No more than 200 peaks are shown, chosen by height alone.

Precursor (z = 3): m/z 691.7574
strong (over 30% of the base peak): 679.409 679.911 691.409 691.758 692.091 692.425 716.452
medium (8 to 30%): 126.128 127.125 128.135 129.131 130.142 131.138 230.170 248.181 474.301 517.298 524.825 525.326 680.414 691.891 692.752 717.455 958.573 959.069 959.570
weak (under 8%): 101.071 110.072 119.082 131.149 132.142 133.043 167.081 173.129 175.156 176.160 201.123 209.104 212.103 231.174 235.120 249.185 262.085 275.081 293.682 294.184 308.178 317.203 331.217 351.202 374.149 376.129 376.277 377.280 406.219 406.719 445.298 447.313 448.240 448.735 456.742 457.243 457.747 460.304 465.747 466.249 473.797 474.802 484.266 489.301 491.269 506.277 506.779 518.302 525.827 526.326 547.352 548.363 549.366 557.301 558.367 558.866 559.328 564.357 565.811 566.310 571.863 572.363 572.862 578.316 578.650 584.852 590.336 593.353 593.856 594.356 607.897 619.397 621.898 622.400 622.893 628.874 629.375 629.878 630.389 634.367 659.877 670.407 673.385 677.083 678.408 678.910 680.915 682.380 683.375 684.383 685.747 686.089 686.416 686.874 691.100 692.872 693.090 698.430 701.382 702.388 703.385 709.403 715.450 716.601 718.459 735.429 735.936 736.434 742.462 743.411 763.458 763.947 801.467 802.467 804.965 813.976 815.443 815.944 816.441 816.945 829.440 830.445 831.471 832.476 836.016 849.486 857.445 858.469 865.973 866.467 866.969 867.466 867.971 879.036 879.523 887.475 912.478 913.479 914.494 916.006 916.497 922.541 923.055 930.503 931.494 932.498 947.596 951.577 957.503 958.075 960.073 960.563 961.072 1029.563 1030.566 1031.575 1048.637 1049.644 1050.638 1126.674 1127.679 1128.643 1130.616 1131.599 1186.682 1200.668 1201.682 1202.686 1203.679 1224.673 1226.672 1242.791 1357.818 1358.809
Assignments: 126.128 (reporter ion); 127.125 (reporter ion); 128.135 (reporter ion); 129.131 (reporter ion); 130.142 (reporter ion); 131.138 (reporter ion); 131.149 (reporter ion); 132.142 (reporter ion+i); 230.170 (tag ion); 231.174 (tag ion+i); 317.203 (b1); 376.277 (y1); 377.280 (y1+i); 447.313 (y2); 474.301 (b5^2); 474.802 (b5^2+i); 491.269 (b3); 548.363 (y3); 549.366 (y3+i); 572.363 (b7^2); 572.862 (b7^2+i); 590.336 (b4); 619.397 (y4); 621.898 (b8^2); 622.400 (b8^2+i); 670.407 (b9-H2O^2); 679.409 (b9^2); 679.911 (b9^2+i); 680.414 (b9^2+2i); 680.915 (b9^2+3i); 685.747 (prec-H2O^3); 691.758 (prec^3); 692.091 (prec^3+i); 692.425 (prec^3+2i); 698.430 (y5-H2O); 716.452 (y5); 717.455 (y5+i); 718.459 (y5+2i); 742.462 (y10^2); 763.458 (b11^2); 804.965 (b12-H2O^2); 813.976 (b12^2); 831.471 (y6); 832.476 (y6+i); 849.486 (b13^2); 879.036 (y13^2); 947.596 (b5); 1126.674 (y9); 1127.679 (y9+i); 1242.791 (b8); 1357.818 (b9)
Top candidate: (+229.16)-SSSVK(+229.16)PVVDPATAK(+229.16)
How sure: 0.99
Modifications: a TMT 6/10/11-plex tag on the N-terminus, a TMT 6/10/11-plex tag on K5 and a TMT 6/10/11-plex tag on K14
Chemical formula: C84[13C]12H164N19[15N]3O27
Calculated monoisotopic mass: 2072.2450 Da
Precursor mass error: +2.6 ppm
Intensity explained: 60%
Cleavages seen: 11 of 13
Protein match: Anamorsin (Ciapin1, Q5XID1)
Observed mass: 2072.250 Da

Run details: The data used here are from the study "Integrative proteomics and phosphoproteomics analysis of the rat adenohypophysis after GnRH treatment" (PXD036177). The sample was prepared from Rattus norvegicus. Digestion: trypsin. The instrument was Q Exactive HF, and the fragmentation method was HCD.